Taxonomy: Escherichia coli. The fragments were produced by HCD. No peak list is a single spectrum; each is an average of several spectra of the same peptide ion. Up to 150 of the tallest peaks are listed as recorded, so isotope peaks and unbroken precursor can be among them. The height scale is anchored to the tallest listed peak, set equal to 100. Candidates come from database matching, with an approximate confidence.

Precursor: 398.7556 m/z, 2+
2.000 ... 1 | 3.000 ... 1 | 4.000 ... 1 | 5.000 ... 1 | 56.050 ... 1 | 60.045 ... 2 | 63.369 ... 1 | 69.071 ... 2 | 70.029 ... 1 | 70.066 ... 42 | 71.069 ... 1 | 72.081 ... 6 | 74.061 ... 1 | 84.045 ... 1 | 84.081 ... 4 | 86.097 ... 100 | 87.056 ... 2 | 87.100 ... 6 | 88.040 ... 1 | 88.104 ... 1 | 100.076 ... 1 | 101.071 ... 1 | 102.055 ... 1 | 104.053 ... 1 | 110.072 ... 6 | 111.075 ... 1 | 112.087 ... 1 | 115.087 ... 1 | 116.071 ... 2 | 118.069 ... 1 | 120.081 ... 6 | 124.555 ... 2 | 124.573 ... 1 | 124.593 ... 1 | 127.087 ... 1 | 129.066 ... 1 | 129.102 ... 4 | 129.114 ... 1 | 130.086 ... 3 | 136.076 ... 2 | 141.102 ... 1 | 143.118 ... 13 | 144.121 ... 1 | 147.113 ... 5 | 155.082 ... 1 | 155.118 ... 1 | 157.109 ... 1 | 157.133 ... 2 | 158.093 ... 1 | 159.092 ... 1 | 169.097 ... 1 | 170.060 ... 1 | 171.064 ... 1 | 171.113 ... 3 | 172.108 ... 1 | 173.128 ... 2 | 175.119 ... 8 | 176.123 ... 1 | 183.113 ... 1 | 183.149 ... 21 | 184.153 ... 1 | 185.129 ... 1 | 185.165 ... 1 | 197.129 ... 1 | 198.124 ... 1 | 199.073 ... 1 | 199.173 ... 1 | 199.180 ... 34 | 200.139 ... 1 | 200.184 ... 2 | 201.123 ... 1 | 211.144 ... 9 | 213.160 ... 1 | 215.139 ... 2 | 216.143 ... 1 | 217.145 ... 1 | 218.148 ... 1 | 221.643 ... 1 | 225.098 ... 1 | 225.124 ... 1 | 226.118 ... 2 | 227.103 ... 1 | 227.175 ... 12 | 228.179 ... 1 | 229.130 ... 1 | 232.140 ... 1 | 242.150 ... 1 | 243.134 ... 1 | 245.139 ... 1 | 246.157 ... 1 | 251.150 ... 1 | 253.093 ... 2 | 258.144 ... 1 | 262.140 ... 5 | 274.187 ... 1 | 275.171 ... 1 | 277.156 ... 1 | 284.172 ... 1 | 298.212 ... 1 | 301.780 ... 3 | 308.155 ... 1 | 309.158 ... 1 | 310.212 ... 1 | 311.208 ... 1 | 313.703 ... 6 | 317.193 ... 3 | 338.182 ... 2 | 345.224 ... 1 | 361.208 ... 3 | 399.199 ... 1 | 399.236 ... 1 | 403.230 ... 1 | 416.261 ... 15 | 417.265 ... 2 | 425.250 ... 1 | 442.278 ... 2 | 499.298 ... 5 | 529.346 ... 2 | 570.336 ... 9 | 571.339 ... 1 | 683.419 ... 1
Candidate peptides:
* ILAGPLGR - 99%
Modifications: none
Elemental formula: C36H65N11O9
Matched intensity: 70%
Backbone bonds with an ion: 7 of 7
From protein: Fatty acid oxidation complex subunit alpha (fadJ, P77399)
Location: 218-225
Order not shown by the fragments: none
Assignments:
y1 +R: 175.119
y2 +G: 232.140
y3 +L: 345.224
y4 +P: 442.278
y4^2: 221.643
y5 +G: 499.298
y6 +A: 570.336
y7 +L: 683.419
b2 +IL: 227.175
b3 +A: 298.212
y1-H2O: 157.109
y1-NH3: 158.093
y4-NH3: 425.250
y6-NH3^2: 277.156
a2: 199.180
internal AG-CO: 101.071
internal GP-CO: 127.087
internal AG: 129.066
internal LG-CO: 143.118
internal GP: 155.082
internal LA-CO: 157.133
internal LG: 171.113
internal PL-CO: 183.149
internal LA: 185.129
internal PL: 211.144
internal AGP: 226.118
internal LAG: 242.150
imm(P): 70.066
imm(L/I): 86.097
imm(R-NH3): 112.087
imm(R): 129.114
imm(P) iso1: 71.069
imm(L/I) iso1: 87.100
imm(L/I) iso2: 88.104
internal LG-CO iso1: 144.121
y1 iso1: 176.123
internal PL-CO iso1: 184.153
a2 iso1: 200.184
b2 iso1: 228.179
y6 iso1: 571.339